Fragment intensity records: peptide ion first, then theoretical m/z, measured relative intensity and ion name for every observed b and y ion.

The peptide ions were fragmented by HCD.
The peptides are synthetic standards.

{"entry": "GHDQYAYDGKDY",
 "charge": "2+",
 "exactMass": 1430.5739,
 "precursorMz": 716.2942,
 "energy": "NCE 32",
 "MZ": [182.081,195.088,297.108,310.115,416.180,425.203,438.173,482.225,597.251,601.237,625.757,672.274,760.315,831.352,835.337,1007.385,1237.501],
 "h": [0.310,1.000,0.280,0.350,0.140,0.160,0.290,0.370,0.250,0.290,0.320,0.330,0.150,0.130,0.140,0.090,0.210],
 "annotation": ["y1","b2","y2","b3","y7²⁺","y3","b4","y4","y5","b5","b11²⁺","b6","y6","y7","b7","b9","y10"]}

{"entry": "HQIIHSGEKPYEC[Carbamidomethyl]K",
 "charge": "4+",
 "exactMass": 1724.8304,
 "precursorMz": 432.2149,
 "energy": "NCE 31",
 "MZ": [147.113,266.125,307.143,315.180,348.655,358.696,376.537,379.209,387.206,412.189,412.702,430.891,436.186,449.884,451.728,473.905,477.223,492.293,505.734,515.775,527.249,530.264,549.250,564.301,599.249,617.780,629.352,645.833,674.322,696.302,710.354,730.864,824.397,902.448,1010.461,1097.493],
 "h": [0.270,0.630,0.800,0.470,0.860,0.130,0.100,0.930,0.120,0.220,0.110,0.020,0.260,0.020,0.290,0.080,0.030,0.980,0.180,0.220,0.130,0.020,0.810,0.040,0.530,0.280,0.100,0.020,0.070,1.000,0.020,0.020,0.070,0.090,0.050,0.040],
 "annotation": ["y1","b2","y2","b5²⁺","y5²⁺","b6²⁺","b10³⁺","b3","b7²⁺","y10³⁺","y6²⁺","b11³⁺","y3","y11³⁺","b8²⁺","b12³⁺","y7²⁺","b4","y8²⁺","b9²⁺","b13³⁺","y13³⁺","y9²⁺","b10²⁺","y4","y10²⁺","b5","b11²⁺","y11²⁺","y5","b12²⁺","y12²⁺","y6","b8","y8","y9"]}

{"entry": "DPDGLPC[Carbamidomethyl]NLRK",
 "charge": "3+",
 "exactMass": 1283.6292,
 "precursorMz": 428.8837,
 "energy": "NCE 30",
 "MZ": [147.113,213.087,303.214,328.114,345.689,385.135,394.216,416.298,450.758,479.269,498.219,530.341,536.782,690.372,787.424],
 "h": [0.040,0.100,0.030,0.030,0.020,0.030,1.000,0.050,0.050,0.100,0.040,0.130,0.170,0.140,0.460],
 "annotation": ["y1","b2","y2","b3","y5²⁺","b4","y6²⁺","y3","y7²⁺","y8²⁺","b5","y4","y9²⁺","y5","y6"]}

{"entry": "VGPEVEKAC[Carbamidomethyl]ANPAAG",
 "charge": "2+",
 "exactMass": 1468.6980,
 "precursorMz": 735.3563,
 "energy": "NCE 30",
 "MZ": [147.076,157.097,218.114,254.150,315.166,383.193,429.209,482.261,485.737,521.255,578.277,611.304,626.803,662.322,697.840,739.398,810.436,859.409,970.466,988.452,1041.503,1087.520,1155.546,1216.563,1313.615],
 "h": [0.070,0.030,0.060,0.080,1.000,0.520,0.060,0.200,0.020,0.050,0.440,0.190,0.290,0.150,0.040,0.050,0.090,0.050,0.070,0.100,0.120,0.060,0.550,0.010,0.020],
 "annotation": ["y2","b2","y3","b3","y4","b4","y5","b5","b9²⁺","b10²⁺","b11²⁺","b6","b12²⁺","b13²⁺","b14²⁺","b7","b8","y9","b9","y10","b10","y11","b11","y12","y13"]}

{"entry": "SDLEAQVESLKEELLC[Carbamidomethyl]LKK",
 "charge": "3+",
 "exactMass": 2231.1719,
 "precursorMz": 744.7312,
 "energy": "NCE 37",
 "MZ": [147.113,203.066,275.208,316.150,388.292,445.193,516.230,548.323,580.839,637.381,644.289,661.407,680.897,745.418,774.491,794.953,858.982,894.500,903.533,959.022,1015.564,1032.576,1160.671,1273.755,1360.787,1489.829,1588.898],
 "h": [0.270,1.000,0.520,0.740,0.250,0.210,0.110,0.530,0.160,0.050,0.060,0.300,0.180,0.330,0.200,0.310,0.170,0.670,0.250,0.330,0.210,0.510,0.450,0.140,0.320,0.320,0.150],
 "annotation": ["y1","b2","y2","b3","y3","b4","b5","y4","y9²⁺","y10²⁺","b6","y5","y11²⁺","y12²⁺","y6","y13²⁺","y14²⁺","y15²⁺","y7","y16²⁺","y17²⁺","y8","y9","y10","y11","y12","y13"]}